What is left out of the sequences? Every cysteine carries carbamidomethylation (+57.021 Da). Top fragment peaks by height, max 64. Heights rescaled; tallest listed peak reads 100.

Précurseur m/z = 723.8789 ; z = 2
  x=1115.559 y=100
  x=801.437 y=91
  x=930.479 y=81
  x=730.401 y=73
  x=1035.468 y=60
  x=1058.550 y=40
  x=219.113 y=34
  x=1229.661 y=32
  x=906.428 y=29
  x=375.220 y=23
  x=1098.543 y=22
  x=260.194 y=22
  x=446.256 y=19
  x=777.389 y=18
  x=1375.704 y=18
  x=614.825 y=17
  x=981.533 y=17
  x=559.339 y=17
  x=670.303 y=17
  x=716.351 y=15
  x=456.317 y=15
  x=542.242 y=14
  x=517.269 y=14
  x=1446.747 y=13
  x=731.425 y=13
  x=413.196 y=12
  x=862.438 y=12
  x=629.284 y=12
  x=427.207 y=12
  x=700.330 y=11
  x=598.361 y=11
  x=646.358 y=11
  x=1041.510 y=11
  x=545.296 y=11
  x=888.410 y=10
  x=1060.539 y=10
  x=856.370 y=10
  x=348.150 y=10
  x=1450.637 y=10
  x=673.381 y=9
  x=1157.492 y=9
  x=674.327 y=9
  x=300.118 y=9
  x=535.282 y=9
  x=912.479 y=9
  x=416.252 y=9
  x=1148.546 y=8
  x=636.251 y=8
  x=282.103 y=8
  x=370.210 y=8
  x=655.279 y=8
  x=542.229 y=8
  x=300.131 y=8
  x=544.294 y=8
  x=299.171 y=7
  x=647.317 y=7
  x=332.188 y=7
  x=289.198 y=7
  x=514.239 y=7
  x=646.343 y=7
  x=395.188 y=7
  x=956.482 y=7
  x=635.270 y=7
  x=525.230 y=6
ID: AFLGQEAGNLADLK
ID confidence: high, 99%
Not ruled out: none
Modifications: none
Chemical formula: C64H103N17O21
Calculated mass: 1445.7514 Da
Precursor mass error: -5.7 ppm
Explained intensity: 50%
Bond coverage: 11 of 13
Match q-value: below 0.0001
From protein: SLC3A2 protein (SLC3A2, Q08DL0)
Protein positions: 173-186
Residues the ladder does not order: G4-Q5, L13-K14
Assignments:
  x=1115.559 y=100 = y11
  x=801.437 y=91 = y8
  x=930.479 y=81 = y9
  x=730.401 y=73 = y7
  x=1035.468 y=60 = n/a
  x=1058.550 y=40 = n/a
  x=219.113 y=34 = b2
  x=1229.661 y=32 = n/a
  x=906.428 y=29 = n/a
  x=375.220 y=23 = y3
  x=1098.543 y=22 = n/a
  x=260.194 y=22 = y2
  x=446.256 y=19 = y4
  x=777.389 y=18 = n/a
  x=1375.704 y=18 = y13
  x=614.825 y=17 = y12++
  x=981.533 y=17 = n/a
  x=559.339 y=17 = y5
  x=670.303 y=17 = n/a
  x=716.351 y=15 = n/a
  x=456.317 y=15 = n/a
  x=542.242 y=14 = n/a
  x=517.269 y=14 = b5
  x=1446.747 y=13 = parent
  x=731.425 y=13 = n/a
  x=413.196 y=12 = n/a
  x=862.438 y=12 = n/a
  x=629.284 y=12 = b6-NH3
  x=427.207 y=12 = n/a
  x=700.330 y=11 = b7-NH3
  x=598.361 y=11 = n/a
  x=646.358 y=11 = n/a
  x=1041.510 y=11 = y10-NH3
  x=545.296 y=11 = n/a
  x=888.410 y=10 = b9
  x=1060.539 y=10 = n/a
  x=856.370 y=10 = n/a
  x=348.150 y=10 = n/a
  x=1450.637 y=10 = n/a
  x=673.381 y=9 = y6
  x=1157.492 y=9 = n/a
  x=674.327 y=9 = n/a
  x=300.118 y=9 = n/a
  x=535.282 y=9 = n/a
  x=912.479 y=9 = n/a
  x=416.252 y=9 = n/a
  x=1148.546 y=8 = n/a
  x=636.251 y=8 = n/a
  x=282.103 y=8 = n/a
  x=370.210 y=8 = n/a
  x=655.279 y=8 = n/a
  x=542.229 y=8 = n/a
  x=300.131 y=8 = n/a
  x=544.294 y=8 = n/a
  x=299.171 y=7 = internal LGQ
  x=647.317 y=7 = n/a
  x=332.188 y=7 = n/a
  x=289.198 y=7 = n/a
  x=514.239 y=7 = n/a
  x=646.343 y=7 = n/a
  x=395.188 y=7 = n/a
  x=956.482 y=7 = n/a
  x=635.270 y=7 = n/a
  x=525.230 y=6 = n/a
Further peaks fit a co-eluting peptide: DPSLEEMTEAAVR (2+, m/z 724.34): b3 300.118, b4 413.196, b5 542.242, y5 545.296, y6 646.343, y7 777.389, y8 906.428, y9 1035.468, y10 1148.546

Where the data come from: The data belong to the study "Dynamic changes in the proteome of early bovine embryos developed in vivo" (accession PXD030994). Organism: Bos taurus. Conditions of this sample: strain: Holstein (donor dams); material: pooled embryos; setting: developed in vivo; time: blastocyst. Protein digestion was performed with trypsin. Mass spectrometer: timsTOF Pro.